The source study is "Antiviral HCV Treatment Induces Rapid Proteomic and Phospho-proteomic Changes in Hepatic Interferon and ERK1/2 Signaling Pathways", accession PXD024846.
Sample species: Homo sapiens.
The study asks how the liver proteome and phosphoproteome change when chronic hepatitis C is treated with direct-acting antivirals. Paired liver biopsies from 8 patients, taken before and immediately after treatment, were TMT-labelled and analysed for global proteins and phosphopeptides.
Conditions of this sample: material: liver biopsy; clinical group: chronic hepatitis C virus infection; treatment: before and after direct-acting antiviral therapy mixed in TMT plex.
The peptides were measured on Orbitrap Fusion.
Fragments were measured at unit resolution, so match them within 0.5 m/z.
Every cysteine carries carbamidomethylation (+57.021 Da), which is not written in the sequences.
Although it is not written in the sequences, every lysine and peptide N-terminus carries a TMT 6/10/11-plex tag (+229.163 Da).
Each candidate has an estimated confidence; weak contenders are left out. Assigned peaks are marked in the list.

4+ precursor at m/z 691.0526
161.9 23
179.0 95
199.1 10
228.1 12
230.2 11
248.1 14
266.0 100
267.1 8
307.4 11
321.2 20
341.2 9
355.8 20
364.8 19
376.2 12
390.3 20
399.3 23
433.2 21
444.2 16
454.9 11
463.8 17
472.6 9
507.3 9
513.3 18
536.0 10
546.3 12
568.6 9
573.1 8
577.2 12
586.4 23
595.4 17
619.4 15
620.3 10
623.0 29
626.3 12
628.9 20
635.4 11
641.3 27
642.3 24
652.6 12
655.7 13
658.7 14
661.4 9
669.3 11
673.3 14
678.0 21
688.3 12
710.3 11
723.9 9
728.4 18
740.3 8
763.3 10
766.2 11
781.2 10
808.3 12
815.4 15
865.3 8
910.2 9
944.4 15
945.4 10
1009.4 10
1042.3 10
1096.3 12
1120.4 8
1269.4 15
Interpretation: none found